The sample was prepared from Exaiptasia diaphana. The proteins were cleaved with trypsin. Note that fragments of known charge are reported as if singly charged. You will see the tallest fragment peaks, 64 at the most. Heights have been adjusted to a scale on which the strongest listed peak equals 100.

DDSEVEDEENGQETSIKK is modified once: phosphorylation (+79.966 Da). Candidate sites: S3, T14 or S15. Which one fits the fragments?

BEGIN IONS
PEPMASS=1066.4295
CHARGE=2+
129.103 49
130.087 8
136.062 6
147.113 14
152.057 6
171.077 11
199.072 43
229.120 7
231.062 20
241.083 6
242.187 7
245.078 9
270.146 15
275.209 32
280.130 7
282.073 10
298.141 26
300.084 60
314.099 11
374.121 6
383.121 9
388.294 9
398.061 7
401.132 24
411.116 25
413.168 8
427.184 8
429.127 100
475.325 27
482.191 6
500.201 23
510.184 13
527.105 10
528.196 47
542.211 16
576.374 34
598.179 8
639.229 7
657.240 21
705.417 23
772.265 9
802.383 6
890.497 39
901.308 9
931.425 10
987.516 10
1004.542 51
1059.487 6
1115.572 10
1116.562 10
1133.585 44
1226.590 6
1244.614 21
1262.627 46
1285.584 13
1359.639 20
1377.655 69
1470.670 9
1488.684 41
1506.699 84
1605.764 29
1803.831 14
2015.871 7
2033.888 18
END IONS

S3 carries the modification: DDS[Phospho]EVEDEENGQETSIKK. S3 fits y9 at 1004.542, y12 at 1377.655 and y13 at 1506.699; the alternative, T14, fails to. Evidence: y9 at 1004.542, y12 at 1377.655 and y13 at 1506.699. Fits S3. Does not fit S15.

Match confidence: very strong
Assigned peaks:
- 129.103: y1-H2O
- 130.087: y1-NH3
- 147.113: y1
- 229.120: int EV
- 231.062: b2
- 242.187: int IK
- 245.078: int ED
- 275.209: y2
- 300.084: b3-H3PO4
- 374.121: int EDE
- 388.294: y3
- 398.061: b3
- 429.127: b4-H3PO4
- 475.325: y4
- 527.105: b4
- 528.196: b5-H3PO4
- 576.374: y5
- 657.240: b6-H3PO4
- 705.417: y6
- 772.265: b7-H3PO4
- 890.497: y8
- 901.308: b8-H3PO4
- 987.516: y9-NH3
- 1004.542: y9
- 1115.572: y10-H2O
- 1116.562: y10-NH3
- 1133.585: y10
- 1244.614: y11-H2O
- 1262.627: y11
- 1359.639: y12-H2O
- 1377.655: y12
- 1488.684: y13-H2O
- 1506.699: y13
- 1605.764: y14
- 1803.831: y16-H3PO4